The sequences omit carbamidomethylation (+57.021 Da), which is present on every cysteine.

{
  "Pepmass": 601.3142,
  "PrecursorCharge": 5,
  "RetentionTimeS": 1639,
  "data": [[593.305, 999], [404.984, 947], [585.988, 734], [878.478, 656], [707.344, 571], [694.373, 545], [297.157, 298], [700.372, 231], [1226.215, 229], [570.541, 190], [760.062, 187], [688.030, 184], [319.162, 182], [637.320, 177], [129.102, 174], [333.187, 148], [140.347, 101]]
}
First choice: RGHSAQIAKPVRPGHYPASSPTNPYGTR
Estimated confidence: 60%
Runners-up: none of these, probability 40%
Precursor neutral mass: 3001.535 Da
Peak assignments: y5^2+ (297.157), b6^2+ (319.162), y3 (333.187), b16^3+ (585.988), y5 (593.305), b6 (637.320), y6 (707.344), b16^2+ (878.478)

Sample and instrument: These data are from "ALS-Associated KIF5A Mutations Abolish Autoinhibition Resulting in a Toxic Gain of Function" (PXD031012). Source organism: Homo sapiens. Conditions of this sample: strain: SK-N-AS; material: cell lysate; treatment: anti-V5 immunoprecipitation; time: 24 h after transfection; extract: V5 immunoprecipitate eluate; method: nanoLC C18, positive mode, DDA, Q Exactive. Proteolysis was carried out with trypsin.